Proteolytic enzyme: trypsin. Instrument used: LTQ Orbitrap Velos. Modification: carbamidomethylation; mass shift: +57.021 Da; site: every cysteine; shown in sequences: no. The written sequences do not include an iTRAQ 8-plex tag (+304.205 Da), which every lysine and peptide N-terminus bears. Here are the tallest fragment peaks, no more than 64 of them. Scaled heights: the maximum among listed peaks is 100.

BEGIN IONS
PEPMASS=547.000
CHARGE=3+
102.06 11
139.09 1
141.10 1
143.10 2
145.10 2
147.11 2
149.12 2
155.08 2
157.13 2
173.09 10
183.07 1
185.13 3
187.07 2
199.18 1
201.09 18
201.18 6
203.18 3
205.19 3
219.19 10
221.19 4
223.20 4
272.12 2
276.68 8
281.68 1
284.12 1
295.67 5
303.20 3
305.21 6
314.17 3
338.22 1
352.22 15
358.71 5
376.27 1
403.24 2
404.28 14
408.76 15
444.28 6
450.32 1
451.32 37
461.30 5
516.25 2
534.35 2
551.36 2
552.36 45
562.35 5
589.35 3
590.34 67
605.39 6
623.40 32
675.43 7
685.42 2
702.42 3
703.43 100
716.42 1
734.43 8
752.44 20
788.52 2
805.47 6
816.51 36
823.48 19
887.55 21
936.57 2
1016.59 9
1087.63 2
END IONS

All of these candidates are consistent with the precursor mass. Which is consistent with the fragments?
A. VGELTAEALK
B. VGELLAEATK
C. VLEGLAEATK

Select B (VGELLAEATK).

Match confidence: confident
Peak assignments: imm. E at 102.06; int(AT-H2O) at 155.08; int(LA-CO) at 157.13; int(AT) at 173.09; int(AE-H2O) at 183.07; int(LA) at 185.13; int(GE) at 187.07; int(AE) at 201.09; int(AEA) at 272.12; y2^2 at 276.68; y3-H2O^2 at 303.20; intact tag at 305.21; int(LAE) at 314.17; y5-H2O^2 at 403.24; b1 at 404.28; y1 at 451.32; b2 at 461.30; y2-H2O at 534.35; y2 at 552.36; a3 at 562.35; b3 at 590.34; y3-H2O at 605.39; y3 at 623.40; a4 at 675.43; b4 at 703.43; y4-H2O at 734.43; y4 at 752.44; a5 at 788.52; y5-H2O at 805.47; b5 at 816.51; y5 at 823.48; b6 at 887.55; y6 at 936.57; b7 at 1016.59; b8 at 1087.63